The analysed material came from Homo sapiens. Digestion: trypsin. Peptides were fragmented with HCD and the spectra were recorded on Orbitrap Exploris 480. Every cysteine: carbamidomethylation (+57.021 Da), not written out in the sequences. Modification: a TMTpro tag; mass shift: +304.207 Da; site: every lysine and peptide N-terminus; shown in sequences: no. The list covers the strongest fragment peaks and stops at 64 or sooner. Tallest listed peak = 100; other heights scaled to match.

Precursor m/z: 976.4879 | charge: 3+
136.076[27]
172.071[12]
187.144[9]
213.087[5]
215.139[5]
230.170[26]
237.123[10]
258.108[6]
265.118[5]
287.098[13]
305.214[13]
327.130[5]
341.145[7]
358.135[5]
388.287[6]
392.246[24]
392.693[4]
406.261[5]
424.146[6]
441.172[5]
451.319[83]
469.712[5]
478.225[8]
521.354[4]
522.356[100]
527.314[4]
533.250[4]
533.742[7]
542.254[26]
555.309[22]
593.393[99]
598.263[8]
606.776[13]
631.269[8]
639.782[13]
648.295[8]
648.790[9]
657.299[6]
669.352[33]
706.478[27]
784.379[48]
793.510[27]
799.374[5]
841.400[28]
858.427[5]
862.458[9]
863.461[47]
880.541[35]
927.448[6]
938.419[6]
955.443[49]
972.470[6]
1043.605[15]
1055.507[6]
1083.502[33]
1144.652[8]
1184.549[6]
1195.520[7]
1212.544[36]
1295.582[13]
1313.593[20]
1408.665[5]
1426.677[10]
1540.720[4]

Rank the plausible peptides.
SYNDGNQETLNGDATYSSLAAK
Probability: 99%
Alternatives: none

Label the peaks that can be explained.
136.076: imm(Y); 172.071: int(GN); 187.144: int(TL-CO); 215.139: int(TL); 237.123: int(TY-CO); 258.108: int(QE); 265.118: int(TY); 287.098: int(NDG); 305.214: tag ion; 358.135: int(NGDA); 392.246: b1; 451.319: y1; 522.356: y2; 527.314: a2; 555.309: b2; 593.393: y3; 669.352: b3; 706.478: y4; 784.379: b4; 793.510: y5; 841.400: b5; 880.541: y6; 927.448: a6; 938.419: b6-NH3; 955.443: b6; 1043.605: y7; 1055.507: a7; 1083.502: b7; 1144.652: y8; 1184.549: a8; 1195.520: b8-NH3; 1212.544: b8; 1295.582: b9-H2O; 1313.593: b9; 1408.665: b10-H2O; 1426.677: b10; 1540.720: b11

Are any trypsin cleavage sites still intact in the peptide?
None.